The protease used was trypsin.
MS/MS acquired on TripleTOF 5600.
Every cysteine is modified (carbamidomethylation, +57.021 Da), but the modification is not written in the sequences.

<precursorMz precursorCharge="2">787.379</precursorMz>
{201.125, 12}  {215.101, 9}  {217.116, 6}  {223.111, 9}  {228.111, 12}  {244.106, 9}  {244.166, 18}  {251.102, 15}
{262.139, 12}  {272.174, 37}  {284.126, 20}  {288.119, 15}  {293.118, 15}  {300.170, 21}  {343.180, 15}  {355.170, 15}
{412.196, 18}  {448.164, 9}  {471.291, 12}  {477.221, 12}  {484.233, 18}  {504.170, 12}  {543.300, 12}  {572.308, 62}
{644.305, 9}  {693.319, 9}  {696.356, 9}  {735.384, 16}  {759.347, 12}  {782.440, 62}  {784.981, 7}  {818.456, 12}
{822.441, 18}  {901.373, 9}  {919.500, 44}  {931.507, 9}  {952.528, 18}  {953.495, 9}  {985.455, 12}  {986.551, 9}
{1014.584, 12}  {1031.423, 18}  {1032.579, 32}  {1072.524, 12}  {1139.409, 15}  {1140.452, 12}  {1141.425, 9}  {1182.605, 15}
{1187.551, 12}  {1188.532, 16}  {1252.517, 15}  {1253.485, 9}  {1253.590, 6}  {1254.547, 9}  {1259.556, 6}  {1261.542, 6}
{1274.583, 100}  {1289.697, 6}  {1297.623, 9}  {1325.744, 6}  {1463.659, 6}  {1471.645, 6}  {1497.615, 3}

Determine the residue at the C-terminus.
Residue: lysine (K).

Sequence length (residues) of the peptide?
The peptide has 13 residues.

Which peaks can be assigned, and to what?
  244.166 y2 +PK
  471.291 y4 +NL
  822.441 y7 +SYT
  1072.524 y9 +SY
  1187.551 y10 +D
  1274.583 y11 +S
  300.170 b2 +IW
  272.174 a2

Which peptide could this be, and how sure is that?
IWSDSYSYTNLPK (0.99)